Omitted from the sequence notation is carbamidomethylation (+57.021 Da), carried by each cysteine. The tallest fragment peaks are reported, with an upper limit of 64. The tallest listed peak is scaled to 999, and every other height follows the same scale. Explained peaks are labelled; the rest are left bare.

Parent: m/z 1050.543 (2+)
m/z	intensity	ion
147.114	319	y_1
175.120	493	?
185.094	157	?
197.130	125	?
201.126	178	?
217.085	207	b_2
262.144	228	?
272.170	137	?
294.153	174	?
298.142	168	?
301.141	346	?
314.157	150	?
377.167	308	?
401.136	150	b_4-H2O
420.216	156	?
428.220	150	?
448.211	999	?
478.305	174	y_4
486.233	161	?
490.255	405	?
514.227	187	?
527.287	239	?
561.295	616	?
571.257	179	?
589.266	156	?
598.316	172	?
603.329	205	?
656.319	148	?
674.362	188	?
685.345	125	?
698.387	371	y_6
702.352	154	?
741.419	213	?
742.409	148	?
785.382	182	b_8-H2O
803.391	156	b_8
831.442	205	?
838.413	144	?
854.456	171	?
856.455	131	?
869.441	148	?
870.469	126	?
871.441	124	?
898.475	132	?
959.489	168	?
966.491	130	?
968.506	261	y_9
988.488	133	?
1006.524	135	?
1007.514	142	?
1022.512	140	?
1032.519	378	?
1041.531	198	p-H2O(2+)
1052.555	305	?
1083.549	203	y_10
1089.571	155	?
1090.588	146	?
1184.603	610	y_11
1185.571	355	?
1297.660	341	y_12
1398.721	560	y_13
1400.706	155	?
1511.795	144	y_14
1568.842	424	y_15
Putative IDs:
- SEDSLGLTITDNGVGYAFIK, very strong, 99%
Formula: C93H146N22O33 | Calculated mass: 2099.0423 Da | Protein match: PDZ domain-containing protein GIPC2 (GIPC2, Q8TF65) | Neutral mass: 2099.071 Da

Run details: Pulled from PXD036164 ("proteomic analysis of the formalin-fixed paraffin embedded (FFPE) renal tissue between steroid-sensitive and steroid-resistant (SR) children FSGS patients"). Sample from Homo sapiens. FFPE sections deparaffinized (xylene, ethanol series), lysed/reduced/alkylated at 99°C, trypsin digested, C18 desalted; EASY-nLC 1200 C18 75 min gradient on Q Exactive HF-X, DDA, HCD. Sample details: material: kidney biopsy, formalin-fixed paraffin-embedded; clinical group: focal segmental glomerulosclerosis (children). Peptides were produced with trypsin as the protease. Fragmentation = HCD.